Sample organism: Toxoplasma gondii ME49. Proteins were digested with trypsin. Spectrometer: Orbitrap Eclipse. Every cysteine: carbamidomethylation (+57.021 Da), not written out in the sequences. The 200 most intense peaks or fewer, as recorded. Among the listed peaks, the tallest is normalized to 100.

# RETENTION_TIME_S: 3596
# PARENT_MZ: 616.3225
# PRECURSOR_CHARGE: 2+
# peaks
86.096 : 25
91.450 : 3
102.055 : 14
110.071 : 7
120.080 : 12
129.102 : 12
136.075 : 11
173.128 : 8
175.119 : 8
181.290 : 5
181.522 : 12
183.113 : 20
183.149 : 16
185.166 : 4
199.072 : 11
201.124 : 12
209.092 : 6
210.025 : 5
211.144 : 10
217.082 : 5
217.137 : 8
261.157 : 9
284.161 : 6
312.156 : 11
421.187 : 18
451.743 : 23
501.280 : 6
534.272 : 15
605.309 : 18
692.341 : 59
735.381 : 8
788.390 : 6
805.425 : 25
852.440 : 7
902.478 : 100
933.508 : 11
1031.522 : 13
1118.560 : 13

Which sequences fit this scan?
LSEPLSALCGGK - very strong

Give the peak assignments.
261.157 (y3), 421.187 (y4), 534.272 (y5), 605.309 (y6), 692.341 (y7), 805.425 (y8), 902.478 (y9), 451.743 (y9++), 1031.522 (y10), 1118.560 (y11), 201.124 (b2), 129.102 (y1-H2O), 183.113 (b2-H2O), 312.156 (b3-H2O), 173.128 (a2), 183.149 (int(PL-CO)), 199.072 (int(SE-H2O)), 211.144 (int(PL)), 217.082 (int(SE)), 86.096 (immonium L/I), 102.055 (immonium E)

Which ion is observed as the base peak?
m/z 902.478 corresponds to y9, i.e. the last 9 residues (PLSALCGGK), charge 1+.

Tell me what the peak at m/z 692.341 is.
The ion y7 gives the peak at m/z 692.341; it corresponds to the last 7 residues (SALCGGK), charge 1+.